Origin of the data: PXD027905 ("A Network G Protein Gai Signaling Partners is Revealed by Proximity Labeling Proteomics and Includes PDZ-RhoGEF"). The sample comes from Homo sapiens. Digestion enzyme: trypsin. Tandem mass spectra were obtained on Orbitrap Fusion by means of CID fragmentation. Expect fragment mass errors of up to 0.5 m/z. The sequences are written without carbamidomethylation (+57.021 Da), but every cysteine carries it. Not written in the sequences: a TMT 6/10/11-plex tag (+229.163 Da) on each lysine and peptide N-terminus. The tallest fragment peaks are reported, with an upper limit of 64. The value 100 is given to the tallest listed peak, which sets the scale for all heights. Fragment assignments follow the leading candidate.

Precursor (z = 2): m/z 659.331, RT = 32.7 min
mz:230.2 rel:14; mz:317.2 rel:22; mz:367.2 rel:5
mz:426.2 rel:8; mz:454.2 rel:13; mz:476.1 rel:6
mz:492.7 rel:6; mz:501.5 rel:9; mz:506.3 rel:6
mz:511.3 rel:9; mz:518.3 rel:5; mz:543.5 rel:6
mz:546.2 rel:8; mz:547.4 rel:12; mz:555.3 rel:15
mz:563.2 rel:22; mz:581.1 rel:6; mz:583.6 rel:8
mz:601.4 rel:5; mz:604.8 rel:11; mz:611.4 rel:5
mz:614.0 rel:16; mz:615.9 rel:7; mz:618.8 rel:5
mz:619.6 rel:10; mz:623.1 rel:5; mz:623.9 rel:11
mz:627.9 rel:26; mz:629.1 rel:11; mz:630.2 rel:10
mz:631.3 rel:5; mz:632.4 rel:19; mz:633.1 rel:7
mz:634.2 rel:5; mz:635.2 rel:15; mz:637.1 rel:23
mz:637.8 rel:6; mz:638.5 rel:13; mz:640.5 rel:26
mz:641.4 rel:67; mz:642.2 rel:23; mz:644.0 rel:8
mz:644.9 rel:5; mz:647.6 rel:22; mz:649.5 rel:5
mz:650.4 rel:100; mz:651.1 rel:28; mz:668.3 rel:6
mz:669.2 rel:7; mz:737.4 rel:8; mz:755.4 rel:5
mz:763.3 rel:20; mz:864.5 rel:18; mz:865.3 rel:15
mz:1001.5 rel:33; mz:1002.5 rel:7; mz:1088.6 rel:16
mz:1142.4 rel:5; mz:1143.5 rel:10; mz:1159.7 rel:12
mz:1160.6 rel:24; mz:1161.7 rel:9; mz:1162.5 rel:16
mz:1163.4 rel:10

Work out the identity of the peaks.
{"y6": 563.2, "y8 +LS": 763.3, "y9 +T": 864.5, "y10 +H": 1001.5, "y10²⁺": 501.5, "b1 +S": 317.2, "b2 +H": 454.2, "b3 +T": 555.3, "b4 +L": 668.3, "b5 +S": 755.4, "b10": 1143.5, "y6-NH3": 546.2, "b5-H2O": 737.4, "a2": 426.2, "y10 iso1": 1002.5}

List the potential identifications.
- SHTLSGGCGGR (firm)

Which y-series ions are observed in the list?
y6, y8, y9 and y10.